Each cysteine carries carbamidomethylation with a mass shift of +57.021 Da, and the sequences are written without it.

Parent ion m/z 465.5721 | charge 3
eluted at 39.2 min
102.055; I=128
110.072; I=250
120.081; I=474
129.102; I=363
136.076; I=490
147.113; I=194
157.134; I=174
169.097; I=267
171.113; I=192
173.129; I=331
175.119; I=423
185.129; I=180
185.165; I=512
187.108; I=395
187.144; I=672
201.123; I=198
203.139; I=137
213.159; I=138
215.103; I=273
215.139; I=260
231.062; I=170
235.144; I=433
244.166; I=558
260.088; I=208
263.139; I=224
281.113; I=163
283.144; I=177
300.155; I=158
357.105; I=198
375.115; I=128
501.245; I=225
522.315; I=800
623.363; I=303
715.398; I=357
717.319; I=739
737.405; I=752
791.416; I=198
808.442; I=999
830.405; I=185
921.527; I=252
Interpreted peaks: H immonium (110.072) | y1 (175.119) | a2 (187.108) | b2 (215.103) | internal-N[Deamidated]GS (260.088) | internal-DN[Deamidated]GS (375.115) | y4 (522.315) | y5 (623.363) | y6 (737.405) | y7-NH3 (791.416) | y7 (808.442) | y8 (921.527)
Peptide candidates:
  VDN[Deamidated]GSLANTPHLR	confident
PTMs: deamidation on N3
Chemical formula: C58H95N19O21
Theoretical neutral mass: 1393.6950 Da
Precursor error: -0.4 ppm
Explained intensity: 38%
Source protein: Decorin (DCN, P07585)
Position in protein: 260-272
Protein's organism: Homo sapiens

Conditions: Species: Homo sapiens. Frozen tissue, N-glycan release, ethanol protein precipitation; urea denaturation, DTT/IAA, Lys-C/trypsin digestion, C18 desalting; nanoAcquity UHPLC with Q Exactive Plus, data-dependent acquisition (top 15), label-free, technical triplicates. Experimental condition: material: lung tissue; clinical group: adjacent non-malignant lung tissue; method: nanoLC-MS/MS, Q Exactive Plus, data-dependent, label-free. Tandem mass spectra were obtained by HCD.